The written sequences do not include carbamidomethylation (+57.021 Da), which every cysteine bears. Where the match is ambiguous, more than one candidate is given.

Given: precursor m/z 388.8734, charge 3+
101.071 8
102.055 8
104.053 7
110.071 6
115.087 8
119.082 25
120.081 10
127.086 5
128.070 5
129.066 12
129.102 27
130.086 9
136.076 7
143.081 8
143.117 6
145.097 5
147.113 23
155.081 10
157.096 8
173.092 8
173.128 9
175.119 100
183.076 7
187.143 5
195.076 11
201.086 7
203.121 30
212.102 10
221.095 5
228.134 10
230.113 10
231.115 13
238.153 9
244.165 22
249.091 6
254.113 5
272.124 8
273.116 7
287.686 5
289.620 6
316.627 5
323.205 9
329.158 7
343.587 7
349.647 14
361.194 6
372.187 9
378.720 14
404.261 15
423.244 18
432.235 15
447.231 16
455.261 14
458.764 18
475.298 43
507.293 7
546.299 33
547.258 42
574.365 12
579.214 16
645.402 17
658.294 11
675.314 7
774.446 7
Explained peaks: 175.119 (y1 +R) | 404.261 (y3 +TK) | 475.298 (y4 +A) | 238.153 (y4^2) | 574.365 (y5 +V) | 287.686 (y5^2) | 645.402 (y6 +A) | 323.205 (y6^2) | 774.446 (y7 +E) | 423.244 (y8^2 +A) | 458.764 (y9^2 +A) | 249.091 (b2 +M[Oxidation]T) | 378.720 (y7-H2O^2) | 221.095 (a2) | 254.113 (internal-AAE-H2O) | 272.124 (internal-AAE) | 102.055 (imm. E) | 104.053 (imm. M)
Rank 1: M[Oxidation]TAAEAVATKR (0.99)
Modified residues: oxidation on M1
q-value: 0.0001
From protein: Lipoxygenase (AXG93_2507s1220, A0A176W5K5)
Species: Marchantia polymorpha
Precursor neutral mass: 1163.598 Da

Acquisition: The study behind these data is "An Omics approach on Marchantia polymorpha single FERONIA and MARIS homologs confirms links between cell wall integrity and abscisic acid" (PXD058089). This one is from Marchantia polymorpha. Thalli with rhizoids ground, urea/DTT extraction, chloroform-methanol precipitation, trypsin digest; pooled library SCX StageTip fractionation; EASY-nLC 1200 C18 nanoLC, Q Exactive Plus, data-dependent Top15 HCD. Sample details: run type: fraction series; material: thallus with rhizoids; pooled conditions: Tak-1, Tak-2, Mpfer-1, Mpmri-1; extract: strong cation exchange fractionation; fraction: SCX fraction 7. Proteins were digested with trypsin. Instrument and fragmentation method: Q Exactive Plus, HCD.